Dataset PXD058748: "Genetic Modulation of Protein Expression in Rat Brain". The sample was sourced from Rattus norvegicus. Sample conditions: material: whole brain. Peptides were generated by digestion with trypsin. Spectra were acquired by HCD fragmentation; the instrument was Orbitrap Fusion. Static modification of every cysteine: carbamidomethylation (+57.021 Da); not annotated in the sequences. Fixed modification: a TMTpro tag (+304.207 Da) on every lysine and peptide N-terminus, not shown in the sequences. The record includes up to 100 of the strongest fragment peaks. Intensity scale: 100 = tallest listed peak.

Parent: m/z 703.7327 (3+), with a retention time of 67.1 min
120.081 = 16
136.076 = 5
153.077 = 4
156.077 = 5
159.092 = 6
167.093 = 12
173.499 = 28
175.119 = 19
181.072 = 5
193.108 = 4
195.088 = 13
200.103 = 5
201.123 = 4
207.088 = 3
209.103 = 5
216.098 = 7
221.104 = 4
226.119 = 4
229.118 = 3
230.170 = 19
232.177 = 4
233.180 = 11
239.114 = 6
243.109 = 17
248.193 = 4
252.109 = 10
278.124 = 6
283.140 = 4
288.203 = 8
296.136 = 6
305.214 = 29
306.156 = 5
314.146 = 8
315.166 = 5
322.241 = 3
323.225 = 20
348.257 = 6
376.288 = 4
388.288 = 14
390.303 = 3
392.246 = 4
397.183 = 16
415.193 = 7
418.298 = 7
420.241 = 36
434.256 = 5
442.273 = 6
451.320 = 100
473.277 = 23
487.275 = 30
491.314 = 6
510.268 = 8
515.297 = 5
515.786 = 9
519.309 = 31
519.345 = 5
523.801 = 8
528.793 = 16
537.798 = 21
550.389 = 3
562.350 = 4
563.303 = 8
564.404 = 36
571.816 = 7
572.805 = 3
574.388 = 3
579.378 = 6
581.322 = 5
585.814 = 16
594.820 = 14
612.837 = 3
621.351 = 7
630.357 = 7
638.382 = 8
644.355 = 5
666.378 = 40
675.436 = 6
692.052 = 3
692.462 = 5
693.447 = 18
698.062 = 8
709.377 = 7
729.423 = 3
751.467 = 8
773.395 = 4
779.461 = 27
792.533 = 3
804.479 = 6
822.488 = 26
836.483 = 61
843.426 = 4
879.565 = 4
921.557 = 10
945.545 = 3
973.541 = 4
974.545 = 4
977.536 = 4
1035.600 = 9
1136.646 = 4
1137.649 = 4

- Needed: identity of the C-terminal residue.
  It is lysine (K).

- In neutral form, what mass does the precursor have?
  Applying (m/z − 1.00728) × 3 yields 2108.176 Da.

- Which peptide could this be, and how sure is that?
  DVFLGHTNVEEIK
How sure: 0.99

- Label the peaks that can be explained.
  {"451.32": "y1", "564.40": "y2", "693.45": "y3", "822.49": "y4", "921.56": "y5", "1035.60": "y6", "1136.65": "y7", "420.24": "b1", "519.31": "b2", "666.38": "b3", "779.46": "b4", "836.48": "b5", "973.54": "b6", "487.28": "b6^2", "537.80": "b7^2", "594.82": "b8^2", "644.36": "b9^2", "773.40": "b11^2", "675.44": "y3-H2O", "804.48": "y4-H2O", "528.79": "b7-H2O^2", "585.81": "b8-H2O^2", "392.25": "a1", "491.31": "a2", "638.38": "a3", "751.47": "a4", "945.55": "a6", "698.06": "precursor-NH3^3", "167.09": "GH-CO internal", "195.09": "GH internal", "201.12": "VE-CO internal", "216.10": "TN internal", "221.10": "HT-H2O internal", "229.12": "VE internal", "239.11": "HT internal", "278.12": "GHT-H2O internal", "296.14": "GHT internal", "315.17": "TNV internal", "120.08": "Imm-F", "305.21": "tag ion", "974.55": "b6+i", "1137.65": "y7+i"}